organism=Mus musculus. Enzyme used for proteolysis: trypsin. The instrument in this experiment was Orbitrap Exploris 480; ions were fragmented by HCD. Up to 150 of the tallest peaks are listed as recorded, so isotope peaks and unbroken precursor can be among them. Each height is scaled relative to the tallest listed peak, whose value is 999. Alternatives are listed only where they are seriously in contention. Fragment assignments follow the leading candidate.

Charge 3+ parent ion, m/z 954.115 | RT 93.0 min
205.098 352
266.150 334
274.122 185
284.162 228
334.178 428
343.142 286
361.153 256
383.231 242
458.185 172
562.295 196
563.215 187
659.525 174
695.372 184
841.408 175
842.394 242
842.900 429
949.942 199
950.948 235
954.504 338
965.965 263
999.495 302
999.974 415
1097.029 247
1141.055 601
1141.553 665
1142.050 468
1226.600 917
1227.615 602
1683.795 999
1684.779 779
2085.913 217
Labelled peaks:
205.10: b2
266.15: internal PSV-H2O
274.12: b3-H2O
284.16: internal PSV
334.18: y3
361.15: b4-H2O
383.23: internal PSVV
563.22: b6-NH3
842.39: y16^2+
842.90: y16^2+ M+1
949.94: y18^2+
999.50: y19^2+
1141.06: y22^2+
1141.55: y22^2+ M+1
1142.05: y22^2+ M+2
1226.60: y11
1683.80: y16
Candidates:
1. GFSSSNPSVVSQPASSDPHRSPFGNPFA, 90%
Modifications: none
Molecular formula: C125H182N36O42
Calculated monoisotopic mass: 2859.3212 Da
Matched intensity: 62%
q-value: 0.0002
Protein: Disabled homolog 2 (Dab2, P98078)
Position in protein: 739-766
Taxon: Mus musculus
Neutral mass: 2859.323 Da